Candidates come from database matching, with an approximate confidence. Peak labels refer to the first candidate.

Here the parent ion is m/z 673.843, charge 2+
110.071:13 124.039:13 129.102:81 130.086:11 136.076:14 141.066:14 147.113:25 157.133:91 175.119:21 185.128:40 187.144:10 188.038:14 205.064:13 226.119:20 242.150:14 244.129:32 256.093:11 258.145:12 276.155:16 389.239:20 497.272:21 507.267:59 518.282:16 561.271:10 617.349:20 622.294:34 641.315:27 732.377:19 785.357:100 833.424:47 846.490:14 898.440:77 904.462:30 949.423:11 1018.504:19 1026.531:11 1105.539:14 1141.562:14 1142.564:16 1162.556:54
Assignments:
mz,ion
147.11,y1 +K
276.16,y2 +E
389.24,y3 +I
518.28,y4 +E
617.35,y5 +V
732.38,y6 +D
833.42,y7 +T
904.46,y8 +A
1018.50,y9 +N
1105.54,y10 +S
1162.56,y11 +G
185.13,b2 +AL
242.15,b3 +G
129.10,y1-H2O
130.09,y1-NH3
258.15,y2-H2O
157.13,a2
Ranked matches:
1. ALGSNATDVEIEK: 99%
Modifications: none | Formula: C56H95N15O23 | Calculated mass: 1345.6725 Da | Matched intensity: 48% | Bonds covered: 11 of 12 | Measured neutral mass: 1345.671 Da | Order not fixed by the main ion series: A1-L2
Likely co-fragmented peptide: GM[+15.9949]DKLYDFANR [z=2] - y1 175.12, b2 205.06, y4 507.27, b5 561.27, y5 622.29, y6 785.36, y7 898.44, y8 1026.53, y9 1141.56

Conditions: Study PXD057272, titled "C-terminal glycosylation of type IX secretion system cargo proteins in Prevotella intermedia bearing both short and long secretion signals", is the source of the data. The sample material stems from Prevotella intermedia ATCC 25611 = DSM 20706. The sample: strain: ATCC 25611; medium: brain-heart infusion and tryptic soy broth with hemin, vitamin K and cysteine; time: 24 h growth. Digested with trypsin. Acquired on Orbitrap Fusion Lumos.